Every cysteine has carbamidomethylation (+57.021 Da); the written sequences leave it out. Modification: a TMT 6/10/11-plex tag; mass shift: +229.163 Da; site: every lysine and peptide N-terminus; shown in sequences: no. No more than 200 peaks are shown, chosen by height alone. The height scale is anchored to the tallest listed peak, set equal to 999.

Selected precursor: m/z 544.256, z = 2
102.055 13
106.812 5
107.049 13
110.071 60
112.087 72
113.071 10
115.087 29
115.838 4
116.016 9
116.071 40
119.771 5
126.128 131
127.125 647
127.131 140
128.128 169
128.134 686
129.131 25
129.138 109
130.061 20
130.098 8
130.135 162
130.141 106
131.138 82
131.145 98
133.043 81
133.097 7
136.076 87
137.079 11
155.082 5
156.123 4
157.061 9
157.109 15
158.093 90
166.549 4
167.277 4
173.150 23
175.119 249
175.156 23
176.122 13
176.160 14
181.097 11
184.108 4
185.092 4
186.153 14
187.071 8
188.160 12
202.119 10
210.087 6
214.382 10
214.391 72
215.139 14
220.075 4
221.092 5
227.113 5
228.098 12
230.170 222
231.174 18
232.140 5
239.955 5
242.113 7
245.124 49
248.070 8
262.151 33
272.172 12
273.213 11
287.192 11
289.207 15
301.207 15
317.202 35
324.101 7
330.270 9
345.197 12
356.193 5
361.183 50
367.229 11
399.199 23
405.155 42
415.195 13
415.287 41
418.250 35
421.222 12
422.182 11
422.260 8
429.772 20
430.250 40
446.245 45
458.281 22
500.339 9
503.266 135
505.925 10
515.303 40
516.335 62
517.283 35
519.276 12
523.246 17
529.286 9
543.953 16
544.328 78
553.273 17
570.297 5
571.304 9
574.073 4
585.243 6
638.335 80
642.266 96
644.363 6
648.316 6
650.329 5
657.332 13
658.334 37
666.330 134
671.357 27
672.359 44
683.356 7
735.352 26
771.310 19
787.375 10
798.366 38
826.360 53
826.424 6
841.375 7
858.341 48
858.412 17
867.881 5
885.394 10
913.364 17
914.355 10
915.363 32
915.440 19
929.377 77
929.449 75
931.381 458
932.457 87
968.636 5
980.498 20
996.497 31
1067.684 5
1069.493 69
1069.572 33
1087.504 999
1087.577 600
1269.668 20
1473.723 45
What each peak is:
102.055 imm E
112.087 imm R-NH3
126.128 reporter
127.125 reporter
127.131 reporter
128.128 reporter
128.134 reporter
129.131 reporter
129.138 reporter
130.135 reporter
130.141 reporter
131.138 reporter
131.145 reporter
133.043 imm C(cam)
136.076 imm Y
137.079 imm Y M+1
157.109 y1-H2O+
158.093 y1-NH3+
175.119 y1+
176.122 y1+ M+1
230.170 cleaved tag
231.174 cleaved tag M+1
245.124 y2-NH3+
262.151 y2+
289.207 a1+
317.202 b1+
405.155 y3-NH3+
418.250 a2+
422.182 y3+
446.245 b2+
503.266 b3+
585.243 y4+
638.335 a4+
642.266 y5+
648.316 b4-H2O+
666.330 b4+
771.310 y6+
798.366 a5+
826.360 b5+
1087.504 prec+
Putative IDs:
1. SEGYCSR: 99%
Modified residues: only the fixed ones
Molecular formula: C41[13C]4H71N12[15N]O16S
Matched intensity: 63%
Bonds covered: 6 of 6
From protein: Spondin-1 (SPON1, Q9HCB6)
Position in protein: 40-46
Species: Homo sapiens
Residues the ladder does not order: none

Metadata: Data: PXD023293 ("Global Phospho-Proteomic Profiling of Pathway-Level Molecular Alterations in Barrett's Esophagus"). The material is from Homo sapiens. Conditions of this sample: material: esophageal biopsy; multiplexed: Barrett's esophagus, paired adjacent normal and non-Barrett's control biopsies. Protease used: trypsin. MS used: Q Exactive HF-X. Note that fragments of known charge are reported as if singly charged.